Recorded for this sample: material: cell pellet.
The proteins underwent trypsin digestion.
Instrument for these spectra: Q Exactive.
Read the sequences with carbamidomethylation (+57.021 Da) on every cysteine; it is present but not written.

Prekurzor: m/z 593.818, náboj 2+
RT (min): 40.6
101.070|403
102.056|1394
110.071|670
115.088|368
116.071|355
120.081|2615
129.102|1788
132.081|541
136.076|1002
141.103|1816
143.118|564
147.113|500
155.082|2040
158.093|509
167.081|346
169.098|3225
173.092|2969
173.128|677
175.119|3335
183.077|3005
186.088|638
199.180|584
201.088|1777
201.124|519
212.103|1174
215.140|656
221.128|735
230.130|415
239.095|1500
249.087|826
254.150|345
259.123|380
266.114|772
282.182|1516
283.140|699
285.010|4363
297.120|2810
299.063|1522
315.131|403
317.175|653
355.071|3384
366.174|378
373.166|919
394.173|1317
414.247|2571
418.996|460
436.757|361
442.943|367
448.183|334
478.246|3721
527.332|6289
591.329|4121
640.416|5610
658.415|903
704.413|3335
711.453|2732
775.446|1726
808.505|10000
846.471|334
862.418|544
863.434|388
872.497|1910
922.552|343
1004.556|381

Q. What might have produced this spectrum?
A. EANPAILGM[Oxidation]VR
Conf.: 0.99
Competing matches: none

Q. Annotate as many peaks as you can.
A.
102.056  a1
158.093  y1-NH3
173.092  a2
175.119  y1
183.077  b2-H2O
201.088  b2
282.182  int PAI
283.140  int ANP
297.120  b3-H2O
315.131  b3
394.173  b4-H2O
414.247  y4-CH4SO
436.757  y8++
478.246  y4
527.332  y5-CH4SO
591.329  y5
640.416  y6-CH4SO
704.413  y6
711.453  y7-CH4SO
775.446  y7
808.505  y8-CH4SO
872.497  y8
922.552  y9-CH4SO

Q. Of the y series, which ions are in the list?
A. y1, y4, y5, y6, y7 and y8.

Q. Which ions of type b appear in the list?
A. b2 and b3.